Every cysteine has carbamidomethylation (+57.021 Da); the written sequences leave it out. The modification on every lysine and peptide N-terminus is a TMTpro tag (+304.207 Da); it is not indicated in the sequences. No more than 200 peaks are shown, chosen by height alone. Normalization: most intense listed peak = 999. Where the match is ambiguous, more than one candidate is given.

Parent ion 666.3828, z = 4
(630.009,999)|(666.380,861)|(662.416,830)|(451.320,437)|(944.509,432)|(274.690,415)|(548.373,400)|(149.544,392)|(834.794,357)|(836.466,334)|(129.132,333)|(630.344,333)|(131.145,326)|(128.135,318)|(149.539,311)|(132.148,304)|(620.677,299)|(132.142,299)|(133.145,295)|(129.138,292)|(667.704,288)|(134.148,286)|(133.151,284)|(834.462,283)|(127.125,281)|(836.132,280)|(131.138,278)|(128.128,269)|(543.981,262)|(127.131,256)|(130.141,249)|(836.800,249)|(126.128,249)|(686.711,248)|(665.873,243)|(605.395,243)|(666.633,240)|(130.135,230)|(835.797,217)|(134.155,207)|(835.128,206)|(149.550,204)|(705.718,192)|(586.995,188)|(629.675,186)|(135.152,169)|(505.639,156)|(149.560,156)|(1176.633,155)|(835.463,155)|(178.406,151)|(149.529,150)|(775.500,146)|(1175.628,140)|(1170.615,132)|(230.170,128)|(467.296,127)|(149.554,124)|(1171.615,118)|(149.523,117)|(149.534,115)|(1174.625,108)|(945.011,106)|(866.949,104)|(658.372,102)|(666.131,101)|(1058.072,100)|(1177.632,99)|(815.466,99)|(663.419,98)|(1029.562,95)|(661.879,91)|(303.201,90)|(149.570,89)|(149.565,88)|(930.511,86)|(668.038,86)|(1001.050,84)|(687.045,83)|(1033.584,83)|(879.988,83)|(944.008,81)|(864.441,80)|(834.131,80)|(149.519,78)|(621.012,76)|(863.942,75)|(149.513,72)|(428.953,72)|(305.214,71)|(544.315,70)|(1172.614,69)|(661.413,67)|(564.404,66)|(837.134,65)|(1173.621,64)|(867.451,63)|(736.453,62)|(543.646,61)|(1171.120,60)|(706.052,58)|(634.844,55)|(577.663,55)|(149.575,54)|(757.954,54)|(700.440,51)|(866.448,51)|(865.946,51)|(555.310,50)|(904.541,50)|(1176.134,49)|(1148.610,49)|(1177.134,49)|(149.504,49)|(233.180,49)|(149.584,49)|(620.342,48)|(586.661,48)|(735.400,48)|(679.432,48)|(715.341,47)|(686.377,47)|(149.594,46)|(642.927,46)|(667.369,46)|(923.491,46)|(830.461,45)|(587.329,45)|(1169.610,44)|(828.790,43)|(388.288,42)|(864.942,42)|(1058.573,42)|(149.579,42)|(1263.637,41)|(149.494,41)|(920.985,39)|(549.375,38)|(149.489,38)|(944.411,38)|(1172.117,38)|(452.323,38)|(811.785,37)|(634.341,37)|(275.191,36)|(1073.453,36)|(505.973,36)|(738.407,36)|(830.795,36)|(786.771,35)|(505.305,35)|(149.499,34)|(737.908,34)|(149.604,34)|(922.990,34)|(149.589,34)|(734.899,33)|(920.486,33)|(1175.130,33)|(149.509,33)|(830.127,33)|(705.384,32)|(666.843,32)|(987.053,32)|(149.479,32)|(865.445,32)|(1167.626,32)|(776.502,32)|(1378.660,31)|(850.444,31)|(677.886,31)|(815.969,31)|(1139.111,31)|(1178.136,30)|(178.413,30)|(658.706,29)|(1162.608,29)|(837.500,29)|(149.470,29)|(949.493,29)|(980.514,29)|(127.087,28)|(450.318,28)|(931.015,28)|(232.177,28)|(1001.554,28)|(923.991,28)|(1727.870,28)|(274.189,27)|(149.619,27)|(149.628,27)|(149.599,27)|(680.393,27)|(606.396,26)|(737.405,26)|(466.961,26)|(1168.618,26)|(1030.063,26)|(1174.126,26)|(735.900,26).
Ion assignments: {"126.128": "reporter ion", "127.125": "reporter ion", "127.131": "reporter ion", "128.128": "reporter ion", "128.135": "reporter ion", "129.132": "reporter ion", "129.138": "reporter ion", "130.135": "reporter ion", "130.141": "reporter ion", "131.138": "reporter ion", "131.145": "reporter ion", "132.142": "reporter ion", "132.148": "reporter ion", "133.145": "reporter ion", "133.151": "reporter ion", "134.148": "reporter ion", "134.155": "reporter ion", "135.152": "reporter ion", "274.690": "y2++", "275.191": "y2++ iso1", "303.201": "y3++", "305.214": "intact tag", "428.953": "b3+++", "451.320": "y1", "452.323": "y1 iso1", "467.296": "b4+++", "505.639": "b5+++", "505.973": "b5+++ iso1", "543.981": "b6+++", "544.315": "b6+++ iso1", "548.373": "y2", "549.375": "y2 iso1", "586.995": "b7+++", "587.329": "b7+++ iso1", "605.395": "y3", "606.396": "y3 iso1", "630.009": "b8+++", "630.344": "b8+++ iso1", "642.927": "b3++", "661.879": "precursor-H2O++++", "662.416": "y4", "663.419": "y4 iso1", "666.380": "precursor++++", "666.633": "precursor++++ iso1", "686.711": "b10+++", "687.045": "b10+++ iso1", "700.440": "b4++", "705.718": "b11+++", "706.052": "b11+++ iso1", "757.954": "b5++", "775.500": "y5", "776.502": "y5 iso1", "815.466": "b6++", "815.969": "b6++ iso1", "879.988": "b7++", "904.541": "y6", "944.509": "b8++", "945.011": "b8++ iso1", "1001.050": "b9++", "1001.554": "b9++ iso1", "1029.562": "b10++", "1030.063": "b10++ iso1", "1033.584": "y7", "1058.072": "b11++", "1058.573": "b11++ iso1", "1148.610": "y8", "1263.637": "y9", "1378.660": "y10"}
Ranking:
1) KKDDDDEEIGGPK (99%)
PTMs: only the fixed ones; Precursor error: +2.0 ppm; Intensity explained: 56%; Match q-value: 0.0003; From protein: N-alpha-acetyltransferase 15, NatA auxiliary subunit (NAA15, Q9BXJ9); Species: Homo sapiens; Observed mass: 2661.502 Da; Residues the ladder does not order: K1-D3

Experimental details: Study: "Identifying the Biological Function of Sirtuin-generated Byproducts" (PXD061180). Source species: Homo sapiens. Sample details: strain: HCT116; material: cell lysate; extract: soluble fraction after 48-58 °C heat gradient; multiplexed treatments: water control, O-acetyl-ADP-ribose, ADP-ribose, nicotinamide, NAD, AMP (1 mM each). Peptides were generated by digestion with trypsin. Instrument: Orbitrap Fusion Lumos (fragmentation by HCD).